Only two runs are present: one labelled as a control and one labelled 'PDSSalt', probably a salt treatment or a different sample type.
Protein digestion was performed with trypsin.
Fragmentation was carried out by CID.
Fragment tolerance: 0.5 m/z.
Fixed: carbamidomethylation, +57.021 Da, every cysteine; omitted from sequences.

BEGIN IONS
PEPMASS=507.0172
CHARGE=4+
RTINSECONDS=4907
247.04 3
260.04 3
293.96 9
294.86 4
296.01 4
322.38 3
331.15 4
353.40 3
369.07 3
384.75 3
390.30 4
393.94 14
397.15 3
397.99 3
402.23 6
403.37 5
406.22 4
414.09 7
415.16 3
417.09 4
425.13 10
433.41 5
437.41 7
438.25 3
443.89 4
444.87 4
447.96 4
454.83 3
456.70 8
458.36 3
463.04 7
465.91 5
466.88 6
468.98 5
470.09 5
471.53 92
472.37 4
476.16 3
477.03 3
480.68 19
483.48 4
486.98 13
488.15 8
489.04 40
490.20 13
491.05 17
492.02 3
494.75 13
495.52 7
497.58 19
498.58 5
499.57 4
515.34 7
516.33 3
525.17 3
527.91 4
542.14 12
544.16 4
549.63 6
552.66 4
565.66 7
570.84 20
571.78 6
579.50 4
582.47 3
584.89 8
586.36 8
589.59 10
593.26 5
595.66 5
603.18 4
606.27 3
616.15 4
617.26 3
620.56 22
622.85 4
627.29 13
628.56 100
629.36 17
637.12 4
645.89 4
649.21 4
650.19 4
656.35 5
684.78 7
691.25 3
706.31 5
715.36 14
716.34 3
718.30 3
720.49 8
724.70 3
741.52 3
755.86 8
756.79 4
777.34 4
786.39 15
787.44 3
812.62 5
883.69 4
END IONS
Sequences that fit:
- AAPAHPTYAEMVAEAIAALK [confident]
PTMs: none
Elemental formula: C91H145N23O27S
Monoisotopic mass: 2024.0401 Da
Share of listed intensity explained: 27%
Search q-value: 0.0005
Measured neutral mass: 2024.040 Da
Explained peaks:
y2: 260.04
y3: 331.15
y8^2: 393.94
y4: 402.23
y5: 515.34
y5 M+1: 516.33
b11^2: 570.84
y6: 586.36
b12^2: 620.56
y18^3: 628.56
y7: 715.36
y7 M+1: 716.34
b14^2: 720.49
y8: 786.39
y8 M+1: 787.44